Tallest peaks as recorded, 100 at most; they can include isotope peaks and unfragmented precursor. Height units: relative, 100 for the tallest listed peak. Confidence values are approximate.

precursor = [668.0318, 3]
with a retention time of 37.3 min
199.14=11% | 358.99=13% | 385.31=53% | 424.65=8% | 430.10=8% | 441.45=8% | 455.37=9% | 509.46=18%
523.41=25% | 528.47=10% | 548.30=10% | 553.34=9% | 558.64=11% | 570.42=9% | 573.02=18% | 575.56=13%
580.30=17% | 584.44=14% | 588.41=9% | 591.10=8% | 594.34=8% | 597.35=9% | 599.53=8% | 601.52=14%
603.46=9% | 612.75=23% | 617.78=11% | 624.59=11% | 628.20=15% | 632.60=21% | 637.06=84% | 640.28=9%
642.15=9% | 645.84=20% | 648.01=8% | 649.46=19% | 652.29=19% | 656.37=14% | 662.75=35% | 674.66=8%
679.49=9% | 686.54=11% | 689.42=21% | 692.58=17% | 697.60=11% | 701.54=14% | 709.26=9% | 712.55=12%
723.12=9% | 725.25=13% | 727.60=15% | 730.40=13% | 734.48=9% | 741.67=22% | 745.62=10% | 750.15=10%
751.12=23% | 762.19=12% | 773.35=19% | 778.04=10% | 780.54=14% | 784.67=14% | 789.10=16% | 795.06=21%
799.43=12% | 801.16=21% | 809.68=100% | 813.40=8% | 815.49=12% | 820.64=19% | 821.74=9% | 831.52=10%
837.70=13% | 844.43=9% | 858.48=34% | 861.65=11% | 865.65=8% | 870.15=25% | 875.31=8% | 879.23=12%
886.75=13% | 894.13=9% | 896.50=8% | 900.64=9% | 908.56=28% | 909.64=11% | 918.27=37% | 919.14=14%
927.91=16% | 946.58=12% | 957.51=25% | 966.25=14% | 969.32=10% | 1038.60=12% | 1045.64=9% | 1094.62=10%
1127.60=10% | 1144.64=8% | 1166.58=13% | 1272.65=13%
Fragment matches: 385.31 [y3], 730.40 [y6], 858.48 [y7], 957.51 [y8], 1094.62 [y9], 548.30 [y9²⁺], 553.34 [b5], 780.54 [b7], 908.56 [b8], 1045.64 [b9], 523.41 [b9²⁺], 1144.64 [b10], 573.02 [b10²⁺], 637.06 [b11²⁺], 701.54 [b12²⁺], 809.68 [y14²⁺ or b14²⁺], 909.64 [b8 M+1]
Proposed sequence: VREPAVQQHVKETDPIR (99%)
Modified residues: none
Formula: C86H144N28O27
Calculated monoisotopic mass: 2001.0756 Da
Explained intensity: 30%
From protein: Hydroxyacylglutathione hydrolase, mitochondrial (HAGH, A0A6J0UNH7)
Residues: 273-289
Species: Pogona vitticeps
Measured neutral mass: 2001.074 Da
Order taken from the database: V1-A5, V6-Q7, T13-D14, P15-R17

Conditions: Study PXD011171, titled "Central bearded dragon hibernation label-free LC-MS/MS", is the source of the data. This one is from Pogona vitticeps. Digestion: trypsin. Measured on Orbitrap Fusion Lumos. MS2 resolution: low (0.5 m/z tolerance).